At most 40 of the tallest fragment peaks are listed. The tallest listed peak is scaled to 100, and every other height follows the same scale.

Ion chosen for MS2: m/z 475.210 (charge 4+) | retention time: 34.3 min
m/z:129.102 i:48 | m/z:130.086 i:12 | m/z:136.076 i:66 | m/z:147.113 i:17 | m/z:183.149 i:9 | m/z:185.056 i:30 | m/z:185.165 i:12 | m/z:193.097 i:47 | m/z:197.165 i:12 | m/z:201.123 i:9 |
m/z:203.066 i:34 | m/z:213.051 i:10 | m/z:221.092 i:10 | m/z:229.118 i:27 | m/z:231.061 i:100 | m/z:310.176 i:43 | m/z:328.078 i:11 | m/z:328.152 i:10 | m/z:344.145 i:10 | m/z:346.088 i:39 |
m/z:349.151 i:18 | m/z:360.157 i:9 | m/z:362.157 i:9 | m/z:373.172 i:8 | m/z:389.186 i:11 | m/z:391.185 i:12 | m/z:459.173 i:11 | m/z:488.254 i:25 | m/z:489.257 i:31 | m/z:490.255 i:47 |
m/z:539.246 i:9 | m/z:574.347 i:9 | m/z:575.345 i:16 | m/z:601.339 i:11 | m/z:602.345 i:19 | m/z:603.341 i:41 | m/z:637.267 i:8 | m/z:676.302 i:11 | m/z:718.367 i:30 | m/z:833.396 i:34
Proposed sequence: GYQYILECDHHGGDYK
Reliability: fairly high
Also possible: none found
Mods: none
Molecular formula: C84H116N22O27S
Source protein: Beta-crystallin A3 (CRYBA1, P11843)
Protein's organism: Bos taurus
Observed mass: 1896.811 Da
Order not shown by the fragments: G1-Y2, Y4-I5, L6-H10, G12-D14
Peak assignments:
* 129.102 = y1-H2O
* 130.086 = y1-NH3
* 136.076 = imm. Y
* 147.113 = y1
* 193.097 = a2
* 221.092 = b2
* 310.176 = y2
* 349.151 = b3
* 539.246 = y5
* 637.267 = y11^2
* 676.302 = y6

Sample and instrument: Biological source: Bos taurus. Recorded for this sample: material: lens cortex (laser capture microdissected). Protease: trypsin. Acquisition details: instrument Q Exactive Plus, fragmentation HCD.